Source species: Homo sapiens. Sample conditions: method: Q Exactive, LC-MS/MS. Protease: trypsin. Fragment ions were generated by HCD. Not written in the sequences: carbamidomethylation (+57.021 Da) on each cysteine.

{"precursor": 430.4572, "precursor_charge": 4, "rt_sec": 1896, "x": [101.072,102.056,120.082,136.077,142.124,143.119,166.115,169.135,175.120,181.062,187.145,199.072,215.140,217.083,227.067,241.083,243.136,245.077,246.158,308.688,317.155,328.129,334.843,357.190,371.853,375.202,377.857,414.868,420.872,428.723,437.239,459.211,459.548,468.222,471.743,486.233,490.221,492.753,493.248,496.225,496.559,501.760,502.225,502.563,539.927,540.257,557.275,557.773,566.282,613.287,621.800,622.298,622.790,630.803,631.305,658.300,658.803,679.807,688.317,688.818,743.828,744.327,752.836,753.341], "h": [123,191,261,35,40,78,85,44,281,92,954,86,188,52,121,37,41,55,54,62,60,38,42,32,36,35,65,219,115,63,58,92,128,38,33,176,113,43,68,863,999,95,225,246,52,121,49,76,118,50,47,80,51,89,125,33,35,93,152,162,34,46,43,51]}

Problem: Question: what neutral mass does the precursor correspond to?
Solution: Multiplying (m/z − 1.00728) by 4 gives a neutral mass of 1717.800 Da.

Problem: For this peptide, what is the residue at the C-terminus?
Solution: R, that is, arginine.

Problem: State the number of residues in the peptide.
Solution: It has 13 residues.

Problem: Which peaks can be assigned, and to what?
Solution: y1 = 175.120, y2^2+ = 166.115, y4^2+ = 308.688, y6^2+ = 437.239, y7^2+ = 501.760, y7^3+ = 334.843, y8^2+ = 566.282, y8^3+ = 377.857, y9^2+ = 630.803, y9^3+ = 420.872, y10^2+ = 688.317, y11^2+ = 752.836, y11^3+ = 502.225, y12^3+ = 539.927, b2 = 215.140, b4 = 459.211, y6-NH3^2+ = 428.723, y7-H2O^2+ = 492.753, y7-NH3^2+ = 493.248, y8-H2O^2+ = 557.275, y8-NH3^2+ = 557.773, y9-H2O^2+ = 621.800, y10-NH3^2+ = 679.807, y11-H2O^2+ = 743.828, y11-NH3^2+ = 744.327, a2 = 187.145, internal-ED-CO = 217.083, internal-ED-H2O = 227.067, internal-LE = 243.136, internal-ED = 245.077, immonium Q = 101.072, immonium E = 102.056, y11^3+ 13C = 502.563, y9^2+ 13C = 631.305, y10^2+ 13C = 688.818, y11^2+ 13C = 753.341

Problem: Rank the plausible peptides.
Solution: TLEDEEEQERERR
Estimated probability: 99%